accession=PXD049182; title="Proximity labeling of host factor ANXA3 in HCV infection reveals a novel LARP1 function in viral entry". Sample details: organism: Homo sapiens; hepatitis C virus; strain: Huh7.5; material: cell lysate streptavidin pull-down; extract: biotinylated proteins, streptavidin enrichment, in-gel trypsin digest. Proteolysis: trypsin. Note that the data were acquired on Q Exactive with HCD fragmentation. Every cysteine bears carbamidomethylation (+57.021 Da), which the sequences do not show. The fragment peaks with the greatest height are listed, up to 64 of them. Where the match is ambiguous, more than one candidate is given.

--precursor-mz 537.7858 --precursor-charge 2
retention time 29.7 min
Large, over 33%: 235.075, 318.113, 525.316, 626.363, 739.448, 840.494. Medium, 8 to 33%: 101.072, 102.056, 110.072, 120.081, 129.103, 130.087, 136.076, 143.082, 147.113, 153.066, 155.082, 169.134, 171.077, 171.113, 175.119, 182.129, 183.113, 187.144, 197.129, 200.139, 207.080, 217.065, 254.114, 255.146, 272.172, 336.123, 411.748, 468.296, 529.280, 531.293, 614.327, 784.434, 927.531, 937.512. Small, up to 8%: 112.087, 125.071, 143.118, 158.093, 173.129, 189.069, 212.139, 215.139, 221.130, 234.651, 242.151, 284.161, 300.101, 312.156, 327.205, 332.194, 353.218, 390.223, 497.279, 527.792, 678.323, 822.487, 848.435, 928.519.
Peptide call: M[Oxidation]STLPKPQ[Deamidated]R (85%); else M[Oxidation]STIPKPQ[Deamidated]R (5%)
These differ only by I and L, which have the same mass.
Elemental formula: C45H79N13O15S | Theoretical neutral mass: 1073.5539 Da | Error: +2.9 ppm | Share of listed intensity explained: 45% | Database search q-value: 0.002 | Order not shown by the fragments: P5-Q8
Labelled peaks, assuming the first: 175.119 -> y1; 626.363 -> y5; 739.448 -> y6; 840.494 -> y7; 927.531 -> y8; 235.075 -> b2; 336.123 -> b3; 158.093 -> y1-NH3; 822.487 -> y7-H2O; 411.748 -> y7-H2O^2+; 171.077 -> b2-CH4SO; 217.065 -> b2-H2O; 318.113 -> b3-H2O; 207.080 -> a2; 187.144 -> internal TL-CO; 197.129 -> internal TL-H2O; 215.139 -> internal TL; 112.087 -> imm(R-NH3)